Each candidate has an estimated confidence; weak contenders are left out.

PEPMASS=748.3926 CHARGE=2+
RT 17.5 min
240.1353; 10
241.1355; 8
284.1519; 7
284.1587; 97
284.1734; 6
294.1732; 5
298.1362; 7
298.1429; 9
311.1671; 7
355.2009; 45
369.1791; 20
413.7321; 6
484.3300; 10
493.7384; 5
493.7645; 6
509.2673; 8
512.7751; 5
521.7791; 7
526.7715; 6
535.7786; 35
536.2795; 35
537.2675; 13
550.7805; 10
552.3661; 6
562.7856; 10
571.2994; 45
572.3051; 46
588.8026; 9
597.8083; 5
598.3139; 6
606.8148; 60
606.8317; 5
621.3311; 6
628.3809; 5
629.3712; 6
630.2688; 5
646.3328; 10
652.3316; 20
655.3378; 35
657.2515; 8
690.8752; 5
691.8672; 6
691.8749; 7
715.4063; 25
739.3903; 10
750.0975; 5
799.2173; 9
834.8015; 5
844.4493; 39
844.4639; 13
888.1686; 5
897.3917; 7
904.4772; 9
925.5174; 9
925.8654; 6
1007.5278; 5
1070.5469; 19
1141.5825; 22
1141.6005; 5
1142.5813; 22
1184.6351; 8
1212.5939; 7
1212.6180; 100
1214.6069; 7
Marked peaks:
* 284.1587 = y3
* 355.2009 = y4
* 652.3316 = y7
* 484.3300 = b4
* 628.3809 = b6
* 715.4063 = b7
* 844.4493 = b8
* 1070.5469 = b10
* 535.7786 = b10 2+
* 1141.5825 = b11
* 571.2994 = b11 2+
* 1212.6180 = b12
* 606.8148 = b12 2+
* 655.3378 = b13 2+
* 537.2675 = y6-H2O
* 413.7321 = b8-H2O 2+
* 526.7715 = b10-H2O 2+
* 562.7856 = b11-NH3 2+
* 597.8083 = b12-H2O 2+
* 646.3328 = b13-H2O 2+
* 739.3903 = precursor-H2O 2+
* 240.1353 = internal-AAP
* 369.1791 = internal-PEAA
* 536.2795 = b10 2+ iso1
* 598.3139 = b12-H2O 2+ iso1
* 1142.5813 = b11 iso1
Top hit: RILTGSSEPEAAPAP
Reliability: confident
Other candidates: n/a
Theoretical neutral mass: 1494.7678 Da; Matched intensity: 70%; Bonds covered: 8 of 14; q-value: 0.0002; Protein match: ProSAAS (Pcsk1n, Q9QXV0); Position in protein: 199-213; Residues whose order the peaks leave open: R1-T4, G5-S6, P9-E10, A14-P15

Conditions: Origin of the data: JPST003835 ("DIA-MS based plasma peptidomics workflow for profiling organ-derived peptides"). Sample species: Mus musculus. Conditions of this sample: material: cerebellum; extract: endogenous peptide extract. Enzyme field: none; sample not digested. Which instrument? timsTOF HT.